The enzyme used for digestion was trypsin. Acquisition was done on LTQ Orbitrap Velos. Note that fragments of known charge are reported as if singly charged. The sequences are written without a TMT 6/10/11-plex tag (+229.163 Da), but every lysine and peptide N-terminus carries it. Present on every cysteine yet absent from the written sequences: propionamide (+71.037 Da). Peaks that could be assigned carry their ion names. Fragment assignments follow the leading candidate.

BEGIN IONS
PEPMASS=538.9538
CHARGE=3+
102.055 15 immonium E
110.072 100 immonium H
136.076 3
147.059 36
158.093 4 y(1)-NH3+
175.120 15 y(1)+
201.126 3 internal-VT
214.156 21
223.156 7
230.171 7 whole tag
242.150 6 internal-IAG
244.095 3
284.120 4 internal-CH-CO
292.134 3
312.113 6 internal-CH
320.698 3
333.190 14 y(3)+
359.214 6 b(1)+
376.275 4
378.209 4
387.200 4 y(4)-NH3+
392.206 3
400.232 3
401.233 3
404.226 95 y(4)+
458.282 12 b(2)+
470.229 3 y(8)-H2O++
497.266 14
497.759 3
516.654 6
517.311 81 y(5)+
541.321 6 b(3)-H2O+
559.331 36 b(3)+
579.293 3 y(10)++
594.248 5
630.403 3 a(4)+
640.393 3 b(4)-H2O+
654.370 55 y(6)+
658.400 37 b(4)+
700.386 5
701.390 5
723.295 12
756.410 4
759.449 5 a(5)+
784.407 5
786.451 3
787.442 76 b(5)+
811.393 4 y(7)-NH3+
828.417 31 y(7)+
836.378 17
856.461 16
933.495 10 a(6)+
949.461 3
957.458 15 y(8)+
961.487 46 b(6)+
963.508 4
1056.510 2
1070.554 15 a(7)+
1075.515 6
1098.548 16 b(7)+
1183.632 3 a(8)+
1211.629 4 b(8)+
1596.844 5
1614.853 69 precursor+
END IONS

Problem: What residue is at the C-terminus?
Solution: Arginine [R].

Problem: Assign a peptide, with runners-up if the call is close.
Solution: EVTVECHIAGTR, probability 0.99